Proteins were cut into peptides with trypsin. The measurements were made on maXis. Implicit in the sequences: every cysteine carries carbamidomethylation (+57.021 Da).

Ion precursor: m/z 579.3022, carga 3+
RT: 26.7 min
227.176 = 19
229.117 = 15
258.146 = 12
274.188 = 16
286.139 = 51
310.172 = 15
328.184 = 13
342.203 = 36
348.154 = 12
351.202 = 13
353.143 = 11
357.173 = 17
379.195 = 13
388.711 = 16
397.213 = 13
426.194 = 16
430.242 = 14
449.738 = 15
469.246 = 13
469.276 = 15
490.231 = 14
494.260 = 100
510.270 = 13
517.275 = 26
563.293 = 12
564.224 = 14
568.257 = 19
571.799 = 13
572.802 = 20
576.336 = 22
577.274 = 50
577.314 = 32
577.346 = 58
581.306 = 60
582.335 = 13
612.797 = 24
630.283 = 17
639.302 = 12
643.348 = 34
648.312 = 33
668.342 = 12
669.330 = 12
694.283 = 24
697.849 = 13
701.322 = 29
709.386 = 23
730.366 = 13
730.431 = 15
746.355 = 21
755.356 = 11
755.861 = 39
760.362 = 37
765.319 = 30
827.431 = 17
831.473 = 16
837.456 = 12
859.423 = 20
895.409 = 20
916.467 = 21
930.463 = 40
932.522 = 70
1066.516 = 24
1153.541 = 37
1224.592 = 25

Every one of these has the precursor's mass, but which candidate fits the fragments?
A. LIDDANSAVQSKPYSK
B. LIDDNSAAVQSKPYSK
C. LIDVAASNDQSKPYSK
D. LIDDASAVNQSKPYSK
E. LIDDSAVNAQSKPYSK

C fits best. Tally of matched b and y ions: 8 for A, 8 for B, 14 for C, 8 for D and 8 for E.

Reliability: 0.99
Annotated peaks: 494.26 [y4], 286.14 [internal DVA], 577.27 [y10++], 1153.54 [y10], 342.20 [b3], 648.31 [y12++], 1224.59 [y11], 612.80 [y11++], 1066.52 [y9], 709.39 [y6], 746.36 [y14-H2O++], 227.18 [b2], 697.85 [y13++], 397.21 [y3], 328.18 [internal IDV], 379.20 [y3-H2O], 348.15 [internal PYS], 639.30 [y12-H2O++], 837.46 [y7], 755.36 [y14++]